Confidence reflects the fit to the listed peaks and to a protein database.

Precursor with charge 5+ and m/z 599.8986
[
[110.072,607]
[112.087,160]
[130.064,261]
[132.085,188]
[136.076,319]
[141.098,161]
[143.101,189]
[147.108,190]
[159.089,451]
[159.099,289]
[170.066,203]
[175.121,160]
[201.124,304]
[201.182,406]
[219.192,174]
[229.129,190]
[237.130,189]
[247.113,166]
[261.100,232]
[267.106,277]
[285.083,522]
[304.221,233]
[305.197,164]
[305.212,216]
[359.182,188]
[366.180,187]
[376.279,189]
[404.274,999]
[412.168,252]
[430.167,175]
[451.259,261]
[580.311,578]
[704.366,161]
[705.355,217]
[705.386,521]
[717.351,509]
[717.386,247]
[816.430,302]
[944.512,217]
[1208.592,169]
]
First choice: [+304.2054]-VWDLNMENRPVETYQVHEYLR (prob. 90%)
PTMs: an iTRAQ 8-plex tag on the N-terminus | Precursor error: -13.3 ppm | Matched intensity: 55% | Bonds covered: 9 of 20 | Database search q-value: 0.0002 | From protein: Serine/threonine-protein phosphatase 2A 55 kDa regulatory subunit B alpha isoform (Ppp2r2a, P36876) | Taxon: Rattus norvegicus | Measured neutral mass: 2994.457 Da
Peaks accounted for:
- 175.121: y1 +R
- 451.259: y3 +YL
- 580.311: y4 +E
- 717.351: y5 +H
- 359.182: y5++
- 816.430: y6 +V
- 944.512: y7 +Q
- 1208.592: y9 +TY
- 404.274: b1 +[+304.2054]-V
- 705.386: b3 +WD
- 376.279: a1
- 267.106: HE internal
- 430.167: HEY internal
- 110.072: Imm-H
- 112.087: Imm-R-NH3
- 136.076: Imm-Y
- 159.089: Imm-W
- 305.212: whole tag

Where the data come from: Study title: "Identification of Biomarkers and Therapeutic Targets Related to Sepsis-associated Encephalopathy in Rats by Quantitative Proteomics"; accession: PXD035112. The sample originates from Rattus norvegicus. The study looks for brain proteins altered in sepsis-associated encephalopathy in a rat model. Rats got cecal ligation and puncture (CLP) or sham surgery, whole brains were taken 24 h later, and pooled brain lysates from both groups were compared by isobaric-labelled quantitative proteomics. Enzyme used for proteolysis: trypsin. For these measurements the instrument was TripleTOF 5600.